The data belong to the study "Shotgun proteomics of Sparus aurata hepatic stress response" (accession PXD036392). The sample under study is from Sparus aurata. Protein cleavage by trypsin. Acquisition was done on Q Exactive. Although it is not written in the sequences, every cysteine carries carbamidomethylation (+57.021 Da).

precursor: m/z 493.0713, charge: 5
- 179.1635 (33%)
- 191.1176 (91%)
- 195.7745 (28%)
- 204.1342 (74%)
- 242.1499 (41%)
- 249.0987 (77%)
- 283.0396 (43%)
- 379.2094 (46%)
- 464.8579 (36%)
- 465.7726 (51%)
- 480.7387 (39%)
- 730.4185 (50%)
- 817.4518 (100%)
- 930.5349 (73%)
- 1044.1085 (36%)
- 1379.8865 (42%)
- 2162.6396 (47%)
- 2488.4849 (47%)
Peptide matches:
- AFLQHILSQHQDLLSAIRADGK - 0.60
- anything else - 0.40
Neutral mass: 2460.320 Da
Matched peaks:
y2 204.1342
y7 730.4185
y8 817.4518
y9 930.5349
y9 2+ 465.7726
a2 191.1176
internal LQ 242.1499
internal LQH 379.2094